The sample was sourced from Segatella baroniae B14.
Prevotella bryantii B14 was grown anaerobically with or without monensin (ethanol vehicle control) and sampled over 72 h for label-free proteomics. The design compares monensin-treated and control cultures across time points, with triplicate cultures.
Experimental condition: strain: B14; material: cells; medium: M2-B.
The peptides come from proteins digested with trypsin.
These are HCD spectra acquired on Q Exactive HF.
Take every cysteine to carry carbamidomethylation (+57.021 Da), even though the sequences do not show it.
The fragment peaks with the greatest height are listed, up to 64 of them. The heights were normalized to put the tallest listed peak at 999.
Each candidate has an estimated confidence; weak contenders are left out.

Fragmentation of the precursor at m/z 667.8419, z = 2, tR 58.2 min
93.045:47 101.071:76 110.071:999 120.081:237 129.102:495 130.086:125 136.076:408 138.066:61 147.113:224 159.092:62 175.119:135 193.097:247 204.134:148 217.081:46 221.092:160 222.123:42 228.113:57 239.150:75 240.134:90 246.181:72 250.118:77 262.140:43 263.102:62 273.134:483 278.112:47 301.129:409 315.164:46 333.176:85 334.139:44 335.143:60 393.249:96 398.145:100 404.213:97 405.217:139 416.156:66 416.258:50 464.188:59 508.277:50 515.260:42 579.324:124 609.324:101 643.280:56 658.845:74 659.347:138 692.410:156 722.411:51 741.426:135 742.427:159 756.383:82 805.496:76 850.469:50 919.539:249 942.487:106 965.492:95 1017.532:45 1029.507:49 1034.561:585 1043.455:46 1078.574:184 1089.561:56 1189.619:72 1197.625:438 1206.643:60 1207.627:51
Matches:
1) HYDNLLYQIR (very strong, 99%)
Calculated mass: 1333.6779 Da | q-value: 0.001 | Neutral mass: 1333.669 Da | Order not shown by the fragments: Q8-I9
Annotated peaks: {"imm H": 110.071, "y8": 1034.561, "a2": 273.134, "y9": 1197.625, "b2": 301.129, "imm Y": 136.076, "y7": 919.539, "y5": 692.410, "y1": 175.119, "y4": 579.324, "b3-H2O": 398.145, "imm Q": 101.071, "y6": 805.496, "p-H2O++": 658.845, "b3": 416.156, "b5": 643.280, "y3": 416.258, "y8-NH3": 1017.532}